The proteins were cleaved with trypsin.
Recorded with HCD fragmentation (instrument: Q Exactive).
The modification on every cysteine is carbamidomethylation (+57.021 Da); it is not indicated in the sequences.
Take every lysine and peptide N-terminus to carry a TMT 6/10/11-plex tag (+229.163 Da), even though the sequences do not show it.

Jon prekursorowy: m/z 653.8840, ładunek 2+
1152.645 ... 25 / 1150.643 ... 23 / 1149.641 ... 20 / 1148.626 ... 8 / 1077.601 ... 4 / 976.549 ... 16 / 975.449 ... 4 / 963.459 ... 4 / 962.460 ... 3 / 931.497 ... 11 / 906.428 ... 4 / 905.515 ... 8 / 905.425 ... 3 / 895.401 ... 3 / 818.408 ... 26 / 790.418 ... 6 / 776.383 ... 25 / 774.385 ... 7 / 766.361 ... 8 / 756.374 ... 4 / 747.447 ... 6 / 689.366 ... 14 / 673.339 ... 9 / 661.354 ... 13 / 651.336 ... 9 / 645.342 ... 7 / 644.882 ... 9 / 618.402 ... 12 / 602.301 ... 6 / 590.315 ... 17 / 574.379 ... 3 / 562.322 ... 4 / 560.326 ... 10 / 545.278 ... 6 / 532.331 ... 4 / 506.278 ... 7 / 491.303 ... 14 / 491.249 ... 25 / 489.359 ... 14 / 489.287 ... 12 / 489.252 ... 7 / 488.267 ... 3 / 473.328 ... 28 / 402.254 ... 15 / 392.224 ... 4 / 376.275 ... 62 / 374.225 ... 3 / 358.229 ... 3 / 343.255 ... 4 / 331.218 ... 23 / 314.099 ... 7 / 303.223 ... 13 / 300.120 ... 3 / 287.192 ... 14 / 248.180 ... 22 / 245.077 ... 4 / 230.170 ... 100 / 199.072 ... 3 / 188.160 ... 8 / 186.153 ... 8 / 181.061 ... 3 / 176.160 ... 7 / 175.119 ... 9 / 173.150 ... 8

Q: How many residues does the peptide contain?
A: Its length is 8 residues.

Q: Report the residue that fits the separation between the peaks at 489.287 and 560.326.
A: They sit 71.039 apart, and that matches alanine (A) (residue mass 71.037).

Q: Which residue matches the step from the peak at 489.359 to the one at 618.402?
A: The residue mass of glutamate (E) is 129.043, which matches the gap of 129.043.

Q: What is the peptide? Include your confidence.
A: TASAEEIK
How sure: high

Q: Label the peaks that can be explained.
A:
intact tag 230.17
y1 376.28
b6 818.41
b1 331.22
y7 976.55
b2 402.25
y2 489.36
b5 689.37
a1 303.22
b3 489.29
y3 618.40
b7 931.50
b4 560.33
parent-18^2+ 644.88
y6 905.52
y4 747.45
a6 790.42
a4 532.33
y4^2+ 374.23

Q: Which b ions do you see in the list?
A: b1, b2, b3, b4, b5, b6 and b7.